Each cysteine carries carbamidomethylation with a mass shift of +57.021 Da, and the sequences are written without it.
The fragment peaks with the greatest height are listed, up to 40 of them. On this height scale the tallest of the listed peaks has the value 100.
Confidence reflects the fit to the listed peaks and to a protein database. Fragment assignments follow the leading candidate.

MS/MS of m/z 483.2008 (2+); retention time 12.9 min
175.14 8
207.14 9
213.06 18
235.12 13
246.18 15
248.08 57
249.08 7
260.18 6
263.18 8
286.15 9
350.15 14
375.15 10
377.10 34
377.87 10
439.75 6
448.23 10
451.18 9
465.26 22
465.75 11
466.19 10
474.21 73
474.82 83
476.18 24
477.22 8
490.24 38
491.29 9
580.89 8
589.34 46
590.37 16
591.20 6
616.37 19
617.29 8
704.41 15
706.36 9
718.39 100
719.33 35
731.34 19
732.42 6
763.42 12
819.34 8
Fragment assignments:
| m/z | ion |
|---|---|
| 175.14 | y1 +R |
| 246.18 | y2 +A |
| 375.15 | y3 +E |
| 490.24 | y4 +D |
| 589.34 | y5 +V |
| 718.39 | y6 +E |
| 439.75 | y7^2 +C |
| 248.08 | b2 +SC |
| 377.10 | b3 +E |
| 476.18 | b4 +V |
| 591.20 | b5 +D |
| 448.23 | a4 |
| 474.21 | precursor-18^2 |
| 477.22 | b4+i |
| 491.29 | y4+i |
| 590.37 | y5+i |
| 719.33 | y6+i |
Interpretation: SCEVDEAR - 99%
Precursor error: -5.1 ppm
Explained intensity: 60%
Bond coverage: 7 of 7
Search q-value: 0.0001
Neutral mass: 964.387 Da
Order taken from the database: none

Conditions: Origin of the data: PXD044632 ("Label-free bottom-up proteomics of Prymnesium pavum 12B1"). Sample source (organism): Prymnesium parvum. The sample: strain: 12B1; material: lyophilized cell pellet; extract: tryptic peptides (urea/SDS lysate). Enzyme: trypsin. Acquired on Orbitrap Fusion with CID. The fragment scans are low resolution (about ±0.5 m/z).